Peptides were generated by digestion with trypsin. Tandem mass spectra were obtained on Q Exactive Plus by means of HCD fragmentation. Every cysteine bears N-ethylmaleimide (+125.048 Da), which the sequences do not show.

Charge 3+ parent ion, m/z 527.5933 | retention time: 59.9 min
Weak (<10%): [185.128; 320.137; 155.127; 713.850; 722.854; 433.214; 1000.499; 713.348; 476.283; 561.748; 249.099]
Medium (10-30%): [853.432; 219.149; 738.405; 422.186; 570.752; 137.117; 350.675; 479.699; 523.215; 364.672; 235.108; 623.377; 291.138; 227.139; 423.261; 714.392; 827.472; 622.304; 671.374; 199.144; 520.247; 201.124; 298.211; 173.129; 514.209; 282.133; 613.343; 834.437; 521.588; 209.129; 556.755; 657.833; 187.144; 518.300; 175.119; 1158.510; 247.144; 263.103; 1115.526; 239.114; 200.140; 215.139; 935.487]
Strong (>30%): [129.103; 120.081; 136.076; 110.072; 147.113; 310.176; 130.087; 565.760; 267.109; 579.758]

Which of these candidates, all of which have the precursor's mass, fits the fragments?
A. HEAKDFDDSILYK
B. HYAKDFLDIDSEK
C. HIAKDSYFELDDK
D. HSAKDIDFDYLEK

Choice A, HEAKDFDDSILYK. Series b and y, matched ions: 17 for A, 1 for B, 1 for C and 1 for D.

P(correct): 0.99
Fragment ions: 110.072 (imm. H), 120.081 (imm. F), 129.103 (y1-H2O), 130.087 (y1-NH3), 136.076 (imm. Y), 147.113 (y1), 173.129 (int. SI-CO), 200.140 (int. AK), 201.124 (int. SI), 235.108 (int. DF-CO), 239.114 (a2), 249.099 (b2-H2O), 263.103 (int. DF), 267.109 (b2), 282.133 (b5-H2O²⁺), 291.138 (b5²⁺), 310.176 (y2), 320.137 (b3-H2O), 364.672 (b6²⁺), 422.186 (b7²⁺), 423.261 (y3), 479.699 (b8²⁺), 514.209 (b9-H2O²⁺), 521.588 (p-H2O³⁺), 523.215 (b9²⁺), 570.752 (b10-H2O²⁺), 579.758 (b10²⁺), 623.377 (y5), 657.833 (y11²⁺), 713.348 (y12-H2O²⁺), 713.850 (y12-H2O²⁺ 13C), 738.405 (y6), 853.432 (y7), 1000.499 (y8), 1115.526 (y9), 1158.510 (b10)